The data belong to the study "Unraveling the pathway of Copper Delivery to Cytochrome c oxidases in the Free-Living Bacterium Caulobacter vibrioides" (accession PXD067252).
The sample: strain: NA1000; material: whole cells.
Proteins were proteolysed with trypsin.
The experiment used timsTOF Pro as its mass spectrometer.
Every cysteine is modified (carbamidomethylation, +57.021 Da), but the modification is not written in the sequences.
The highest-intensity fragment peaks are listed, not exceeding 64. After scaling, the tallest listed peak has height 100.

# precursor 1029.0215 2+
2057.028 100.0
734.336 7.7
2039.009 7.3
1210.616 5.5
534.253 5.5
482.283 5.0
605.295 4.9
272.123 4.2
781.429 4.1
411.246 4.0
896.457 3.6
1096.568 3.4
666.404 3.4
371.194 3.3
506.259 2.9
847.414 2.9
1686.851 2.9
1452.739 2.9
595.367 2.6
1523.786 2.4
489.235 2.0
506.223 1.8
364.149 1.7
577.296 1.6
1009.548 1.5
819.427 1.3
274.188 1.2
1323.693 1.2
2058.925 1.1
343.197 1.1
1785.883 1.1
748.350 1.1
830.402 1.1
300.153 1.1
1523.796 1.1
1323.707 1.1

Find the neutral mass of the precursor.
First m/z − 1.00728, then × 2: 2056.028 Da.

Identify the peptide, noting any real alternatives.
AAEVYAEINSLDDALAHVR 99%

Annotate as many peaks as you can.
[(2057.028, "parent"), (734.336, "b7"), (1210.616, "y11"), (534.253, "b5"), (482.283, "y4"), (605.295, "b6"), (272.123, "b3"), (781.429, "y7"), (411.246, "y3"), (896.457, "y8"), (1096.568, "y10"), (666.404, "y6"), (371.194, "b4"), (506.259, "a5"), (847.414, "b8"), (1686.851, "y15"), (1452.739, "y13"), (595.367, "y5"), (1523.786, "y14"), (364.149, "int. YAE"), (577.296, "a6"), (1009.548, "y9"), (819.427, "a8"), (274.188, "y2"), (343.197, "a4"), (1785.883, "y16"), (300.153, "int. AEV"), (1323.707, "y12")]

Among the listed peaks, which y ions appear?
y2, y3, y4, y5, y6, y7, y8, y9, y10, y11, y12, y13, y14, y15 and y16.

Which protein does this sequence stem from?
TolB protein (CCNA_00115, A0A0H3C2S9), residues 811 to 829.

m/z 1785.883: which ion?
The identity of the m/z 1785.883 peak is y16: the last 16 residues (VYAEINSLDDALAHVR), charge 1+.

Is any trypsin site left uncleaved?
There are none.